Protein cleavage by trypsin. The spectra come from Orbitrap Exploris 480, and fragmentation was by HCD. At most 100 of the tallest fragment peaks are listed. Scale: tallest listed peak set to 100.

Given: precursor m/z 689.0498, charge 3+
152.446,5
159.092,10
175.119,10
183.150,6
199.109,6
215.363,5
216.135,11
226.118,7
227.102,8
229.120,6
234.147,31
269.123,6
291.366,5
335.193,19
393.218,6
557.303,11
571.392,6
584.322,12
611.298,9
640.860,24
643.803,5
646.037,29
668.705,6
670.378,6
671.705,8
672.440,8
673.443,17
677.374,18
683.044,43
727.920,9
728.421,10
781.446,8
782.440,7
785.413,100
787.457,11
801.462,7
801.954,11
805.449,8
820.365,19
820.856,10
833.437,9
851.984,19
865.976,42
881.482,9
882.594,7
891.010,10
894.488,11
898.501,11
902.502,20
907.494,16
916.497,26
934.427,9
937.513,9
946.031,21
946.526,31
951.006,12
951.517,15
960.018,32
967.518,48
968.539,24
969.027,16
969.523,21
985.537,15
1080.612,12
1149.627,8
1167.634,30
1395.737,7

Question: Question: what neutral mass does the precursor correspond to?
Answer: Taking the proton mass 1.00728 off the m/z and then multiplying by 3 gives 2064.128 Da.

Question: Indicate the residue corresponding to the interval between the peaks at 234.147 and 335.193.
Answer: Gap: 101.046 | Match: threonine (T) | Residue mass: 101.048

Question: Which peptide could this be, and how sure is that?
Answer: ERGITIDISLWK[Trimethyl]FETSK
Conf.: 90%

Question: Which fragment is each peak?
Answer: 234.147 [y2 +SK] | 335.193 [y3 +T] | 611.298 [y5 +FE] | 781.446 [y6 +K[Trimethyl]] | 967.518 [y7 +W] | 1080.612 [y8 +L] | 1167.634 [y9 +S] | 584.322 [y9++] | 640.860 [y10++ +I] | 1395.737 [y11 +D] | 805.449 [y13++ +TI] | 968.539 [y16++ +RGI] | 646.037 [y16+++] | 557.303 [b5] | 670.378 [b6 +I] | 785.413 [b7 +D] | 393.218 [b7++] | 898.501 [b8 +I] | 985.537 [b9 +S] | 727.920 [b12++ +LWK[Trimethyl]] | 801.462 [b13++ +F] | 865.976 [b14++ +E] | 916.497 [b15++ +T] | 960.018 [b16++ +S] | 216.135 [y2-H2O] | 159.092 [y3-H2O++] | 1149.627 [y9-H2O] | 269.123 [b2-NH3] | 881.482 [b8-NH3] | 907.494 [b15-H2O++] | 951.006 [b16-H2O++] | 951.517 [b16-NH3++] | 683.044 [precursor-H2O+++] | 229.120 [internal-ID] | 728.421 [b12++ isotope]